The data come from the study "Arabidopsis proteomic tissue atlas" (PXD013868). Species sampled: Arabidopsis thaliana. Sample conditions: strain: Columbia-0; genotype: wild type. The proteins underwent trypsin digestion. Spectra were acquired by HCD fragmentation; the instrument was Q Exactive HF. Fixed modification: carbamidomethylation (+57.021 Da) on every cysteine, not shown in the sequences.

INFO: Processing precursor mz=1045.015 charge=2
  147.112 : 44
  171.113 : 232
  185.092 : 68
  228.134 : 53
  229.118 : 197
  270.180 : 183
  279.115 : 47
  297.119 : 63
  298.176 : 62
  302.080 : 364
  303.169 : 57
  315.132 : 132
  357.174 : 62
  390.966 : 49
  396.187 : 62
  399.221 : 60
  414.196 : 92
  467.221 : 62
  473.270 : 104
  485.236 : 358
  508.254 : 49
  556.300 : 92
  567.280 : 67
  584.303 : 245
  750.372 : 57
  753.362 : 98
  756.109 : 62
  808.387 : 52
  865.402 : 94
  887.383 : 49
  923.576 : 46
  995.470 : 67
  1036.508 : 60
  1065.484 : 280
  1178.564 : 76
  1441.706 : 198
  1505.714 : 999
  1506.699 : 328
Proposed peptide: VAVEGQPETIAEDIESM(ox)VR
Conf.: strong, 90%
Could also be: none in contention
Modified residues: oxidation on M17
Chemical formula: C87H145N23O34S
Explained intensity: 60%
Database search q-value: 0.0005
Neutral mass: 2088.015 Da
Order not shown by the fragments: G5-Q6, P7-T9, A11-E12, I14-E15, S16-R19
Fragment ions: 1505.714 -> y13, 1065.484 -> y9, 584.303 -> b6, 171.113 -> b2, 1441.706 -> y13-CH4SO, 229.118 -> int VE, 270.180 -> b3, 753.362 -> y13^2, 865.402 -> y7, 414.196 -> int VEGQ, 1178.564 -> y10, 567.280 -> b6-NH3, 995.470 -> y18^2, 357.174 -> int AVEG, 1036.508 -> parent-NH3^2, 399.221 -> b4, 750.372 -> y6, 808.387 -> y14-H2O^2, 508.254 -> y4